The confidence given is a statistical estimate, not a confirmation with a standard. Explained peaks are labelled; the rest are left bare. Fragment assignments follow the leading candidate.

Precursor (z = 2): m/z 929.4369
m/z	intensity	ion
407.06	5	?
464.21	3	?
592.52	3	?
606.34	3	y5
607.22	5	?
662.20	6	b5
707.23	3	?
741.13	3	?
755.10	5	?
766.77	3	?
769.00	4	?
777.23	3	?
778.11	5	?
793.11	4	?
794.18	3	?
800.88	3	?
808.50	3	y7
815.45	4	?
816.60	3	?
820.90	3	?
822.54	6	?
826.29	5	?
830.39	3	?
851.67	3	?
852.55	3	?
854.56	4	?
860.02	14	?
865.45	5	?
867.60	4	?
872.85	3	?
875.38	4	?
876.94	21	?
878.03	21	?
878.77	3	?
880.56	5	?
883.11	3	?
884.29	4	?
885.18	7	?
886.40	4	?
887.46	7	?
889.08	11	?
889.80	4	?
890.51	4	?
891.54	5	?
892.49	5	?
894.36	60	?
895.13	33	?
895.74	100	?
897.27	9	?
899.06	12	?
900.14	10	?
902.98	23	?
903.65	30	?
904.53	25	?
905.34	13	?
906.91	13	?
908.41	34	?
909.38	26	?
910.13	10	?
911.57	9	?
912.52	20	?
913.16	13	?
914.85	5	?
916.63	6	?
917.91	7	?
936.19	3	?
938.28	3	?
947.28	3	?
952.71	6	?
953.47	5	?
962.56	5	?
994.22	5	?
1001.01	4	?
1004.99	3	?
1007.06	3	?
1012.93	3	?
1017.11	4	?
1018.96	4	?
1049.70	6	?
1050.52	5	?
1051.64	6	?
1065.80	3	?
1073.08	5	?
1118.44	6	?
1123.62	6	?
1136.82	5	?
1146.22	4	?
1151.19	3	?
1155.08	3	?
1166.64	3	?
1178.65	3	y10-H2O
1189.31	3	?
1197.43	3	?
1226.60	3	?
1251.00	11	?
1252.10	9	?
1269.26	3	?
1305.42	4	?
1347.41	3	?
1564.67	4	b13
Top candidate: [Carbamidomethyl]-VFQDDMQETTAQIFK
Probability correct: 40%
Other candidates: none

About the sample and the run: The peptides result from digestion with trypsin. Fragmentation by CID. MS2 resolution: low (0.5 m/z tolerance).